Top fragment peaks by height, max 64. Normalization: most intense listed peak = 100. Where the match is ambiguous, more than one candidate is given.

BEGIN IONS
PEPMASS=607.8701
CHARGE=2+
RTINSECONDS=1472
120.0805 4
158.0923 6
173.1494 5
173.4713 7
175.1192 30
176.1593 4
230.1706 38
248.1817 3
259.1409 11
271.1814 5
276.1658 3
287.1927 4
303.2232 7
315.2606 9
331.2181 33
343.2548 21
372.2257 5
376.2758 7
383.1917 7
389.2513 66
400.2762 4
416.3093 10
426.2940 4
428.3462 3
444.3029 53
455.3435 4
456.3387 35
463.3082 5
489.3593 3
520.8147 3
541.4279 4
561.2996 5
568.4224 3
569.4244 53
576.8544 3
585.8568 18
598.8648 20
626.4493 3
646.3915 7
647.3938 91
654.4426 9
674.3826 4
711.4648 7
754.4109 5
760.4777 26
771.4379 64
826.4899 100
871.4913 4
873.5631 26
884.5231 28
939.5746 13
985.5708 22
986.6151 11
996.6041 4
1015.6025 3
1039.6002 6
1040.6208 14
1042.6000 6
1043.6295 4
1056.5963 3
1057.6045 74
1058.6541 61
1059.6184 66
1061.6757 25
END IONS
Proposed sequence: (+229.16)-TLPLGDLTR, probability 0.99
PTMs: a TMT 6/10/11-plex tag on the N-terminus | Calculated monoisotopic mass: 1213.7233 Da | Matched intensity: 46% | Protein match: Pherophorin domain-containing protein (CHLRE_01g047265v5, A0A2K3E7T6) | Cleavage: one end was not made by the enzyme | Order taken from the database: none
Peak annotations:
m/z 158.0923: y1-NH3
m/z 175.1192: y1
m/z 230.1706: cleaved tag
m/z 259.1409: y2-NH3
m/z 276.1658: y2
m/z 303.2232: a1
m/z 331.2181: b1
m/z 372.2257: y3-NH3
m/z 383.1917: int(PLGD)
m/z 389.2513: y3
m/z 416.3093: a2
m/z 426.2940: b2-H2O
m/z 444.3029: b2
m/z 561.2996: y5
m/z 598.8648: precursor-H2O++
m/z 626.4493: a4
m/z 654.4426: b4
m/z 674.3826: y6
m/z 711.4648: b5
m/z 754.4109: y7-NH3
m/z 771.4379: y7
m/z 826.4899: b6
m/z 884.5231: y8
m/z 939.5746: b7
m/z 1040.6208: b8

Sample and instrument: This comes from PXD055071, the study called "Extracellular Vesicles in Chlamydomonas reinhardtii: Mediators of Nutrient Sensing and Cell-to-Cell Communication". organism=Chlamydomonas reinhardtii. Sample details: material: extracellular vesicles from culture medium. Proteins were subjected to digestion with trypsin. Mass spectrometer Orbitrap Fusion, fragmentation HCD.